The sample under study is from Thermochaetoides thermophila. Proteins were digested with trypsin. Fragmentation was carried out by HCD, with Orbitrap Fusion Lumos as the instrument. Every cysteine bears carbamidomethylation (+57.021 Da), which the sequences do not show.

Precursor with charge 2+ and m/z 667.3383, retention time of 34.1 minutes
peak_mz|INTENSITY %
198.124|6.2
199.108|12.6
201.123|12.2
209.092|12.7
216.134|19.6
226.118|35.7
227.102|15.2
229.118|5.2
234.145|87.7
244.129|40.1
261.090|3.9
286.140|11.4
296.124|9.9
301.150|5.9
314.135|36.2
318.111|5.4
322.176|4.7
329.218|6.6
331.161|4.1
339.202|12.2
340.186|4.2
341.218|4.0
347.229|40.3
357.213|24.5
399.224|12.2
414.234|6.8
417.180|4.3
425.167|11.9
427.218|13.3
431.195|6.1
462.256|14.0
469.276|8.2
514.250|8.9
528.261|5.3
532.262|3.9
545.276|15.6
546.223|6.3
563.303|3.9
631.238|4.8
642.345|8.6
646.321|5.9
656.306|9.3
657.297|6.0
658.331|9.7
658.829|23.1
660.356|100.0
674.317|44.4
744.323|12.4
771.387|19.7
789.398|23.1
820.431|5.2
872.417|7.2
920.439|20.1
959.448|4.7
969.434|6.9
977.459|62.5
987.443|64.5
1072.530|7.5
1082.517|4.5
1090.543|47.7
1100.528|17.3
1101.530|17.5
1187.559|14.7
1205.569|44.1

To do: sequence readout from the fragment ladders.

The precursor, m/z 667.3383 with charge state 2+, has neutral mass 1332.662 Da.

Stepping through the y ions from the C-terminus, beginning from water plus a proton (19.018):
y2 234.145: +215.127 = tentatively K + S, order unknown
y3 347.229: +113.084 = L/I
y4 462.256: +115.027 = D
y5 563.303: +101.047 = T
y6 660.356: +97.053 = P
y7 789.398: +129.042 = E
y8 920.439: +131.041 = M
y9 977.459: +57.020 = G
y10 1090.543: +113.084 = L/I
y11 1205.569: +115.026 = D
Mass difference, last y ion to MH+: 128.10 = K

Here is the b series, read from the N-terminus and starting from a proton (1.007):
b2 244.129: +243.122 = tentatively D + K, or R + S, order unknown
b3 357.213: +113.084 = L/I
b4 414.234: +57.021 = G
b5 545.276: +131.042 = M
b6 674.317: +129.041 = E
b8 872.417: +198.100 = tentatively P + T, order unknown
b9 987.443: +115.026 = D
b10 1100.528: +113.085 = L/I
b11 1187.559: +87.031 = S
From the last b ion up to MH+ less water: 128.10 = K

For the matched peptide, KDLGMEPTDISK, the calculated mass is 1332.660 Da. Note that the steps do not separate L from I.

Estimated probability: 99%
Peak annotations:
199.108,int PT
201.123,int IS
216.134,a2
226.118,b2-H2O
227.102,b2-NH3
229.118,int DL
234.145,y2
244.129,b2
261.090,int ME
286.140,int DLG
296.124,int PTD-H2O
314.135,int PTD
318.111,int GME
329.218,a3
339.202,b3-H2O
340.186,b3-NH3
347.229,y3
357.213,b3
414.234,b4
417.180,int DLGM
427.218,int PTDI
431.195,int LGME
462.256,y4
514.250,int PTDIS
545.276,b5
563.303,y5
642.345,y6-H2O
646.321,a6
656.306,b6-H2O
657.297,b6-NH3
658.331,parent-H2O^2+
658.829,parent-NH3^2+
660.356,y6
674.317,b6
771.387,y7-H2O
789.398,y7
872.417,b8
920.439,y8
959.448,y9-H2O
969.434,b9-H2O
977.459,y9
987.443,b9
1072.530,y10-H2O
1082.517,b10-H2O
1090.543,y10
1100.528,b10
1101.530,b10 iso1
1187.559,b11
1205.569,y11